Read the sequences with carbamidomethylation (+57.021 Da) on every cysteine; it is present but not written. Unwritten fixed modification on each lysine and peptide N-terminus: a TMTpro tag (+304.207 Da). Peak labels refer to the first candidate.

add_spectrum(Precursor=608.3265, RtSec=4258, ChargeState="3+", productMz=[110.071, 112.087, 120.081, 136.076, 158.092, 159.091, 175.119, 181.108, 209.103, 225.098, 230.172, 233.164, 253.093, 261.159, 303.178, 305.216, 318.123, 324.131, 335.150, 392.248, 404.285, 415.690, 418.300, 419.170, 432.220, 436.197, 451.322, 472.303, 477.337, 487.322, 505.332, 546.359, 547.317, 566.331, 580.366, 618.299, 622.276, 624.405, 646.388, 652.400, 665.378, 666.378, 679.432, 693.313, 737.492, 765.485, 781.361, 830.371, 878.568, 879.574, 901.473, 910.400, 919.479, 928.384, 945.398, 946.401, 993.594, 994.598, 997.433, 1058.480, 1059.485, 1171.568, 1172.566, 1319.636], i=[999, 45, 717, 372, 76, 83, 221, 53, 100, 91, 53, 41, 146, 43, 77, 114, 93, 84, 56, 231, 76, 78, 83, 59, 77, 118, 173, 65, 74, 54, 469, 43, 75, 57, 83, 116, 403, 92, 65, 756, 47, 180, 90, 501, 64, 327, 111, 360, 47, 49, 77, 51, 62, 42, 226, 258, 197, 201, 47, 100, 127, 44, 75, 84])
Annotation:
175.119,y1
335.150,y2
436.197,y3
622.276,y4
693.313,y5
830.371,y6
415.690,y6^2+
945.398,y7
1058.480,y8
1171.568,y9
392.248,b1
505.332,b2
652.400,b3
765.485,b4
878.568,b5
993.594,b6
158.092,y1-17
318.123,y2-17
419.170,y3-17
487.322,b2-18
477.337,a2
624.405,a3
737.492,a4
181.108,internal HA-28
209.103,internal HA
225.098,internal DH-28
233.164,internal IF-28
253.093,internal DH
261.159,internal IF
324.131,internal DHA
110.071,H immonium
112.087,R-17 immonium
120.081,F immonium
159.091,W immonium
305.216,tag ion
879.574,b5 iso1
946.401,y7 iso1
994.598,b6 iso1
1059.485,y8 iso1
Peptide: SIFLIDHAWTCR
Confidence: 0.99
Competing matches: none
Mods: only the fixed ones
Molecular formula: C77[13C]7H128N20[15N]2O21S
Matched intensity: 77%
Bonds covered: 11 of 11
Taxon: Homo sapiens
Neutral mass: 1821.958 Da

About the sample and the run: Biological source: Homo sapiens. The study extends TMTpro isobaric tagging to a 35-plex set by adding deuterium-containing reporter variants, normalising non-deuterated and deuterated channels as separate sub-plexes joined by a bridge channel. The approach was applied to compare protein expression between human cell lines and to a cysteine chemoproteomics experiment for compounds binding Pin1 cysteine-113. Sample details: material: cells. Protein digestion was performed with trypsin. Peptides were fragmented with HCD.